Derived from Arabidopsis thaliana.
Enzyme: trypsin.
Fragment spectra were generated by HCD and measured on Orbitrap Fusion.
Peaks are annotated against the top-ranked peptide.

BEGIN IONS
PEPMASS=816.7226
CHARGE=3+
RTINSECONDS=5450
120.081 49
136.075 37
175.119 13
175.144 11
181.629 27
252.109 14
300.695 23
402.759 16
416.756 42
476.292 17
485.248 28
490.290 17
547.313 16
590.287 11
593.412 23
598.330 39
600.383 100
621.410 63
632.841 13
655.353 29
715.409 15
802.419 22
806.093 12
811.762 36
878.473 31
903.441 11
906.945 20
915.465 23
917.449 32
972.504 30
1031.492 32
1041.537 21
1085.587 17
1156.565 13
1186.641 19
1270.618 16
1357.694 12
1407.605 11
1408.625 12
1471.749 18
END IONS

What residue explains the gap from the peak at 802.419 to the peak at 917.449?
For a gap of 115.030, the match is aspartate (D), with residue mass 115.027.

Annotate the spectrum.
y1 175.12
y5 600.38
y5^2+ 300.70
y6 715.41
y7 878.47
y8 1041.54
y9 1156.57
y10 1270.62
b5 485.25
b6 598.33
b7 655.35
b8 802.42
b9 917.45
b10 1031.49
immonium F 120.08
immonium Y 136.08

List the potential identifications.
  RGDGVLGFDNFNDYYDPSLKR (almost certain)

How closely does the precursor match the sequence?
The mass error is -1.9 ppm, as the calculated m/z is 816.7241.